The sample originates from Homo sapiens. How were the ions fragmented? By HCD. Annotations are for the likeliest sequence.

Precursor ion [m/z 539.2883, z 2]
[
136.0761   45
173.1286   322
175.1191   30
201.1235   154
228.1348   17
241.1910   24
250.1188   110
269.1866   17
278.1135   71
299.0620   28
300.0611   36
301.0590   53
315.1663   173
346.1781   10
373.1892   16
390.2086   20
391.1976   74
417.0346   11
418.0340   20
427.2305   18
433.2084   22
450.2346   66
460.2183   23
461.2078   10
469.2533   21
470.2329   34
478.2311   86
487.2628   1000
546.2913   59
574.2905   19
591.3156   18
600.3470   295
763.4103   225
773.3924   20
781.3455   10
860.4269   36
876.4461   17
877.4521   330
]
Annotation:
487.2628  y5+
877.4521  y8+
173.1286  a2+
600.3470  y6+
763.4103  y7+
315.1663  b3+
201.1235  b2+
250.1188  internal NY-CO
478.2311  b4+
391.1976  internal LNY
278.1135  internal NY
450.2346  a4+
136.0761  Y immonium
860.4269  y8-NH3+
470.2329  y5-NH3+
175.1191  y1+
460.2183  b4-H2O+
469.2533  y5-H2O+
390.2086  y4+
574.2905  b5-NH3+
591.3156  b5+
228.1348  internal LN
461.2078  b4-NH3+
Suggested sequence: SLNYLPSAGR - 99%
Modified residues: none | Elemental formula: C47H76N14O15 | Precursor mass error: +0.5 ppm | Explained intensity: 90% | Backbone bonds with an ion: 6 of 9 | Source protein: Synaptotagmin-17 (SYT17, Q9BSW7) | Position in protein: 328-337 | Observed mass: 1076.562 Da